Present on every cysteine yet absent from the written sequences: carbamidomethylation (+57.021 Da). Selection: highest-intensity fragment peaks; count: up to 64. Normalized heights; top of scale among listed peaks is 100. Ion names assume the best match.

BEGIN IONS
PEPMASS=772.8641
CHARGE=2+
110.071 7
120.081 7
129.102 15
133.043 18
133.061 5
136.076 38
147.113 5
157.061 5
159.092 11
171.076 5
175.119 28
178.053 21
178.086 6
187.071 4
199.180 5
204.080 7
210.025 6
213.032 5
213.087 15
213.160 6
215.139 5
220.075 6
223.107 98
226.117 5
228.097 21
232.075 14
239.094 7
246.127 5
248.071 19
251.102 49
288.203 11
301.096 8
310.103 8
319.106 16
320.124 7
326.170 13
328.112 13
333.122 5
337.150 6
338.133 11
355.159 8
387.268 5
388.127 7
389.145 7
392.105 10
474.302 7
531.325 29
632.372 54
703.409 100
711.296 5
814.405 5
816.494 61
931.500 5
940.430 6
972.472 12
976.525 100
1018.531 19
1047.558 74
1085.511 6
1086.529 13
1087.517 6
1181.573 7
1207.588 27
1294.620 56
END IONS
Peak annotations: 175.119 = y1 +R | 288.203 = y2 +L | 387.268 = y3 +V | 474.302 = y4 +S | 531.325 = y5 +G | 632.372 = y6 +T | 703.409 = y7 +A | 816.494 = y8 +L | 976.525 = y9 +C | 1047.558 = y10 +A | 1207.588 = y11 +C | 1294.620 = y12 +S | 251.102 = b2 +SY | 338.133 = b3 +S | 320.124 = b3-H2O | 223.107 = a2 | 204.080 = internal CA-CO | 213.160 = internal VL | 220.075 = internal SC-CO | 232.075 = internal CA | 248.071 = internal SC | 301.096 = internal SCA-H2O | 319.106 = internal SCA | 392.105 = internal CAC | 133.043 = imm. C(cam) | 136.076 = imm. Y
Peptide call: SYSCACLATGSVLR
ID confidence: 99%
Modified residues: only the fixed ones
Intensity explained: 73%
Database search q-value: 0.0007
Protein match: Protein deacetylase HDAC6 (Hdac6, Q9Z2V5)
Peptide ends: one end was not made by the enzyme
Order not fixed by the main ion series: S1-Y2

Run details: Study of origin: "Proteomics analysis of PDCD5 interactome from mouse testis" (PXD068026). Sampled organism(s): Mus musculus. Conditions of this sample: material: testis; genotype: wild type; extract: PDCD5 immunoprecipitate. Protein cleavage by trypsin. Measurements were performed with Q Exactive Plus as the instrument. Fragment peaks have been charge-reduced to 1+ wherever their charge could be determined.